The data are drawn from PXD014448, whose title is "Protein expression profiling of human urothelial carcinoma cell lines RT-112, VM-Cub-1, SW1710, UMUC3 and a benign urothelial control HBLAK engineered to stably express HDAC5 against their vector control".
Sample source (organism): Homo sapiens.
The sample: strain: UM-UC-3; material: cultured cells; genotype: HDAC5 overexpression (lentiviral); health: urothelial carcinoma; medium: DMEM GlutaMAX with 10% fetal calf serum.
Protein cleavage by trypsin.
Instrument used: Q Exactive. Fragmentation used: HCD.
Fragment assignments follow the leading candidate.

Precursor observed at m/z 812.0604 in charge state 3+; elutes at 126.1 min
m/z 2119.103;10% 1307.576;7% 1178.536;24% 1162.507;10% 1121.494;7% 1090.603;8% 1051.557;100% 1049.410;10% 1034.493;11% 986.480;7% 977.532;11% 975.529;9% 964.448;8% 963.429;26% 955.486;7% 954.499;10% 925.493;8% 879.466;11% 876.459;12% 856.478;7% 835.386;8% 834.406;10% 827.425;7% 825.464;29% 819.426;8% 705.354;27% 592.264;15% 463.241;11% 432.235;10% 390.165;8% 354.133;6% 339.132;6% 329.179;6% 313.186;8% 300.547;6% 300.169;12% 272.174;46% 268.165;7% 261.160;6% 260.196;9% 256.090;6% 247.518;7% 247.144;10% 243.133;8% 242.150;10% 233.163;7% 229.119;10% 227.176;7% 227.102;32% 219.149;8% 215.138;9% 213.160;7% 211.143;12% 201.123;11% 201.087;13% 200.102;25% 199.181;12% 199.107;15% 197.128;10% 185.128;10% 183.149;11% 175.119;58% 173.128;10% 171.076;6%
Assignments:
175.119,y(1)
432.235,y(3)
592.264,y(4)
705.354,y(5)
834.406,y(6)
963.429,y(7)
1034.493,y(8)
1121.494,y(9)
1178.536,y(10)
1307.576,y(11)
300.169,b(2)
925.493,b(9)-H2O
272.174,a(2)
Interpretation: WIVADSISAALEGSAEELC[+57.0215]AWR
Conf.: confident, 99%
Alternatives: n/a
Modified residues: carbamidomethylation on C19; Formula: C107H164N28O35S; Monoisotopic mass: 2433.1635 Da; Precursor mass error: -1.7 ppm; Intensity explained: 30%; Organism: Homo sapiens; Precursor neutral mass: 2433.159 Da; Residues the ladder does not order: W1-I2, V3-L11, A20-W21